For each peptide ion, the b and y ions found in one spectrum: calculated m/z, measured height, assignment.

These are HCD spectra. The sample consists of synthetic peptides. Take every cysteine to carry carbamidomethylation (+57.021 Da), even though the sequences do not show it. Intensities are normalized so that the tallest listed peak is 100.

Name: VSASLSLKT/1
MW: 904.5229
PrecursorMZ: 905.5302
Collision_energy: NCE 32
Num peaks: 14
187.108 23 b2
248.160 96 y2
258.145 16 b3
345.177 68 b4
361.245 36 y3
448.277 100 y4
458.261 41 b5
545.293 56 b6
561.361 31 y5
648.393 26 y6
658.377 27 b7
719.430 24 y7
786.472 23 b8
806.462 19 y8

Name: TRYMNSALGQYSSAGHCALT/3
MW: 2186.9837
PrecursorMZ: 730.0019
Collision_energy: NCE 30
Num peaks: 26
120.066 33 y1
233.150 14 y2
377.171 11 b6(2+)
412.690 10 b7(2+)
469.232 12 b8(2+)
497.742 5 b9(2+)
552.260 5 b4
601.276 9 y5
643.303 10 b11(2+)
658.298 8 y6
666.303 14 b5
753.335 22 b6
794.365 7 b15(2+)
816.367 14 y8
824.372 100 b7
862.894 10 b16(2+)
903.399 31 y9
937.456 55 b8
942.909 26 b17(2+)
978.428 34 b18(2+)
994.477 36 b9
1066.462 16 y10
1122.536 48 b10
1251.542 7 y12
1285.599 5 b11
1587.722 7 b15

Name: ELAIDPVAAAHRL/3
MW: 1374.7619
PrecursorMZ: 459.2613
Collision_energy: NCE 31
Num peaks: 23
132.102 6 y1
213.135 1 y3(2+)
243.134 11 b2
248.653 1 y4(2+)
284.172 4 y5(2+)
288.203 5 y2
314.171 3 b3
319.690 8 y6(2+)
369.224 6 y7(2+)
417.751 100 y8(2+)
425.262 13 y3
475.264 57 y9(2+)
496.299 26 y4
531.806 12 y10(2+)
542.282 3 b5
567.325 58 y11(2+)
567.336 58 y5
638.373 92 y6
737.442 17 y7
834.494 24 y8
949.521 12 y9
951.515 1 b10
1062.605 1 y10

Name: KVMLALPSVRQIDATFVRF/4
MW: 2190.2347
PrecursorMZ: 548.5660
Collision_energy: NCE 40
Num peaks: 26
166.086 54 y1
228.171 5 b2
284.666 10 y4(2+)
322.187 14 y2
359.211 8 b3
421.256 40 y3
472.295 15 b4
484.764 2 y8(2+)
512.616 4 y13(3+)
543.332 73 b5
548.339 10 b10(2+)
550.310 3 y14(3+)
568.324 54 y4
626.844 4 y10(2+)
656.416 16 b6
669.372 22 y5
676.378 10 y11(2+)
719.894 46 y12(2+)
726.424 6 b13(2+)
740.409 33 y6
768.420 100 y13(2+)
855.436 12 y7
860.481 5 y15(2+)
968.520 6 y8
982.543 2 y17(2+)
1096.579 5 y9

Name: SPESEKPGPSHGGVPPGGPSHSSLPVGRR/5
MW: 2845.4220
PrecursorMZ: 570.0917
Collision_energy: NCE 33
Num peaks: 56
130.085 2 y3(3+)
175.119 7 y1
185.092 16 b2
292.685 7 y5(2+)
314.135 9 b3
336.861 11 y9(3+)
349.227 1 y6(2+)
365.872 2 y10(3+)
378.182 1 b7(2+)
388.242 2 y3
392.743 3 y7(2+)
398.223 12 y11(3+)
401.167 3 b4
416.527 2 b13(3+)
417.230 9 y12(3+)
436.259 16 y8(2+)
449.549 3 b14(3+)
468.588 20 y14(3+)
481.900 1 b15(3+)
498.735 1 b10(2+)
500.939 100 y15(3+)
504.789 18 y9(2+)
514.251 1 b16(3+)
530.209 3 b5
533.258 3 b17(3+)
548.305 16 y10(2+)
552.266 2 b18(3+)
567.265 4 b11(2+)
584.363 5 y5
595.775 2 b12(2+)
596.831 10 y11(2+)
617.663 4 y19(3+)
624.286 13 b13(2+)
625.342 11 y12(2+)
646.673 1 y20(3+)
653.852 27 y13(2+)
658.304 3 b6
659.313 2 b21(3+)
673.820 29 b14(2+)
679.024 2 y21(3+)
698.031 2 y22(3+)
702.379 59 y14(2+)
717.335 1 b23(3+)
722.347 2 b15(2+)
730.382 13 y23(3+)
750.905 33 y15(2+)
755.357 2 b7
773.081 1 y24(3+)
799.384 1 b17(2+)
812.378 3 b8
820.403 2 b26(3+)
827.895 5 b18(2+)
857.461 5 y18(2+)
996.463 1 b10
1180.567 2 b25(2+)
1346.634 2 b14

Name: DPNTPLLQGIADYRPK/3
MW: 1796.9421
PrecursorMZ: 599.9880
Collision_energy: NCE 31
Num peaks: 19
147.113 15 y1
213.087 14 b2
244.166 14 y2
327.130 12 b3
375.201 13 y6(2+)
428.178 22 b4
431.743 11 y7(2+)
460.253 10 y8(2+)
524.283 11 y9(2+)
563.330 83 y4
580.825 14 y10(2+)
638.314 24 b6
678.357 49 y5
685.893 67 y12(2+)
749.394 100 y6
751.398 22 b7
919.500 73 y8
936.479 16 b9
1047.558 19 y9

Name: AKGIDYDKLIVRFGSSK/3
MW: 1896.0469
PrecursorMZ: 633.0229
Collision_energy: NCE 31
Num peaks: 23
147.113 16 y1
200.139 19 b2
234.145 4 y2
257.161 2 b3
370.245 3 b4
447.264 1 y8(2+)
485.272 5 b5
502.774 2 b9(2+)
503.806 4 y9(2+)
525.267 3 y5
567.853 10 y10(2+)
625.367 6 y11(2+)
681.368 6 y6
706.898 13 y12(2+)
763.362 3 b7
764.412 25 y13(2+)
780.436 8 y7
820.954 6 y14(2+)
849.465 100 y15(2+)
891.457 4 b8
893.520 12 y8
1006.604 6 y9
1134.699 2 y10

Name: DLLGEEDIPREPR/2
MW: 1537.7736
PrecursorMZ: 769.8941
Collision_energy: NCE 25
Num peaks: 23
175.119 4 y1
229.118 6 b2
272.172 100 y2
342.202 3 b3
384.230 53 y6(2+)
399.224 1 b4
401.214 3 y3
441.743 7 y7(2+)
506.265 9 y8(2+)
528.266 2 b5
570.786 2 y9(2+)
599.297 3 y10(2+)
654.368 9 y5
655.839 4 y11(2+)
657.309 2 b6
712.381 67 y12(2+)
767.452 37 y6
772.336 23 b7
882.479 2 y7
885.420 5 b8
1138.574 2 b10
1140.564 3 y9
1267.616 61 b11

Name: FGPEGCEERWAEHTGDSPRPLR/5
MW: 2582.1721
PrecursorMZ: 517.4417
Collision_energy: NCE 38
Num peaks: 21
175.119 27 y1
205.097 17 b2
319.708 9 y5(2+)
363.224 100 y6(2+)
379.204 11 y10(3+)
385.256 14 y3
420.738 3 y7(2+)
422.218 2 y11(3+)
449.249 22 y8(2+)
499.773 49 y9(2+)
559.957 6 y14(3+)
568.302 26 y10(2+)
602.971 17 y15(3+)
632.823 8 y11(2+)
638.410 2 y5
645.986 14 y16(3+)
668.342 8 y12(2+)
699.329 12 y17(3+)
718.336 63 y18(3+)
725.442 5 y6
761.350 50 y19(3+)

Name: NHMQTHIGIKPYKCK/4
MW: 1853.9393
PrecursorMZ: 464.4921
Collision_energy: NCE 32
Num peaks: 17
147.113 70 y1
252.109 95 b2
307.143 90 y2
307.145 90 b8(3+)
348.181 79 y5(2+)
375.161 47 b6(2+)
383.150 22 b3
412.228 26 y6(2+)
435.238 25 y3
497.281 88 y8(2+)
516.756 20 b9(2+)
535.286 44 y13(3+)
553.823 84 y9(2+)
580.973 20 y14(3+)
598.302 39 y4
672.876 34 y11(2+)
695.354 100 y5

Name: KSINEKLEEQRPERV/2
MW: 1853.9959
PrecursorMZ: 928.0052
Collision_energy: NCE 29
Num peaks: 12
274.187 54 y2
500.283 54 y4
572.304 30 b5
642.357 37 y10(2+)
784.442 85 y6
820.442 18 y13(2+)
863.958 46 y14(2+)
869.466 100 b14(2+)
913.485 43 y7
942.525 38 b8
1071.568 43 b9
1155.612 15 y9

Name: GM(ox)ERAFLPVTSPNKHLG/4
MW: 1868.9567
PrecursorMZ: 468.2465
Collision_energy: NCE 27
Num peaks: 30
189.123 5 y2
205.064 1 b2
245.608 1 b4(2+)
281.126 1 b5(2+)
326.182 4 y3
333.190 6 y6(2+)
350.529 45 y10(3+)
354.660 7 b6(2+)
376.706 3 y7(2+)
388.224 2 y11(3+)
411.202 6 b7(2+)
427.230 8 y8(2+)
437.247 1 y12(3+)
454.277 1 y4
459.729 3 b8(2+)
476.764 8 y9(2+)
490.208 2 b4
525.291 100 y10(2+)
555.974 11 y15(3+)
561.245 5 b5
568.320 1 y5
581.833 4 y11(2+)
603.303 1 b11(2+)
655.367 1 y12(2+)
665.373 10 y6
708.313 37 b6
752.405 5 y7
821.397 13 b7
853.453 14 y8
952.521 2 y9

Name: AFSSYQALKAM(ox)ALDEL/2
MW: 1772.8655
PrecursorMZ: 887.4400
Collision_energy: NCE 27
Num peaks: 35
132.102 13 y1
219.113 100 b2
261.145 25 y2
306.145 41 b3
376.171 46 y3
393.177 15 b4
489.255 17 y4
498.761 7 b9(2+)
534.280 15 b10(2+)
556.240 22 b5
560.293 20 y5
607.797 25 b11(2+)
643.316 33 b12(2+)
684.299 29 b6
691.355 4 y12(2+)
699.858 8 b13(2+)
707.328 11 y6
755.336 54 b7
757.371 33 b14(2+)
778.365 16 y7
821.893 15 b15(2+)
868.420 43 b8
906.460 74 y8
996.515 16 b9
1019.544 51 y9
1067.552 44 b10
1090.581 70 y10
1214.587 43 b11
1218.640 39 y11
1285.625 35 b12
1381.703 26 y12
1398.709 27 b13
1468.735 11 y13
1513.736 21 b14
1555.767 14 y14